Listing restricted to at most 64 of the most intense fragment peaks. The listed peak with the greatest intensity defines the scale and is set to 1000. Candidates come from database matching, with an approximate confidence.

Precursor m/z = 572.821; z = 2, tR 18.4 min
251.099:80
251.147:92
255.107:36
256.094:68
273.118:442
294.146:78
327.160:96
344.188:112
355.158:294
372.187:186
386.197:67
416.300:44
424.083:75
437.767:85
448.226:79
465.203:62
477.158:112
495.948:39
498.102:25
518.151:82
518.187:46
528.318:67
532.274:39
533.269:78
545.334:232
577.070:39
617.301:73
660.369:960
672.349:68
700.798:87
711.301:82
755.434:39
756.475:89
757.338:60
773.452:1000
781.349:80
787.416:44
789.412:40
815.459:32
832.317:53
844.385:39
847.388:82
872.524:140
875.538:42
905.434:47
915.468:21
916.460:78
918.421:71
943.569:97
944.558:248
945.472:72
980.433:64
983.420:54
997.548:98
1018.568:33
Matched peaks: 255.107 -> b3-H2O, 256.094 -> b3-NH3, 273.118 -> b3, 355.158 -> b4-NH3, 372.187 -> b4, 416.300 -> y3, 528.318 -> y4-NH3, 545.334 -> y4, 660.369 -> y5, 755.434 -> y6-H2O, 773.452 -> y6, 872.524 -> y7, 943.569 -> y8
Leading candidate: SNAVIDEIRK
Conf.: very strong
Modified residues: none
Molecular formula: C48H85N15O17
Bonds covered: 6 of 9
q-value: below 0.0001
Protein: Universal stress protein UspA (BKM63_15945, A0A1J7C3V9)
Position in protein: 222-231
Observed mass: 1143.627 Da
Order taken from the database: S1-N2, I8-K10

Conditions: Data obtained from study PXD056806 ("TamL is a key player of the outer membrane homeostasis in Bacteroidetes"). The sample under study is from Flavobacterium johnsoniae. Sample conditions: medium: CYE medium. The digest was prepared with trypsin. Acquisition instrument: timsTOF Pro.